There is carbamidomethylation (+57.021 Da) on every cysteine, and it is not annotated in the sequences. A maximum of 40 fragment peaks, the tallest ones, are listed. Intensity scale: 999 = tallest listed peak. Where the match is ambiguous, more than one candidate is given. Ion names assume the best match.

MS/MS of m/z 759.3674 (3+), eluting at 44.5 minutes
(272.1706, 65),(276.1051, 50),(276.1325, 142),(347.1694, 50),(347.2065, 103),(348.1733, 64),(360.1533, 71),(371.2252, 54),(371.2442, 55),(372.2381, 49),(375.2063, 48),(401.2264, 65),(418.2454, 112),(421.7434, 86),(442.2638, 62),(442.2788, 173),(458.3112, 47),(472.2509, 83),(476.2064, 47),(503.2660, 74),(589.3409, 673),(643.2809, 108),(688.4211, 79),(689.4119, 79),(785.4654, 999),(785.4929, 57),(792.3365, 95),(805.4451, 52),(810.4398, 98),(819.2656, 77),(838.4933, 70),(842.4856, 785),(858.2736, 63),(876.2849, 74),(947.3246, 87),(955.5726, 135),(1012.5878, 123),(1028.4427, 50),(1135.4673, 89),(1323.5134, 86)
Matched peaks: y2 272.1706 | y3 371.2442 | y4 442.2788 | y5 589.3409 | y6 688.4211 | y7 785.4654 | y8 842.4856 | y8^2 421.7434 | y9 955.5726 | y10 1012.5878 | b3 276.1325 | b4 375.2063 | b6 503.2660 | b8 792.3365 | a4 347.2065
Suggested sequence: GFAVAGCEPDEMGIGPVFAVPR (confidence 0.99)
Mods: only the fixed ones
Monoisotopic mass: 2275.0766 Da
Error: +1.7 ppm
Taxon: Caulobacter vibrioides
Observed mass: 2275.080 Da
Order not shown by the fragments: G1-A3, A5-G6, C7-E8, P9-M12, P21-R22

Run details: The sample under study is from Caulobacter vibrioides NA1000. Conditions of this sample: strain: NA1000; material: whole cells. Peptides were generated by digestion with trypsin. Acquisition instrument: timsTOF Pro.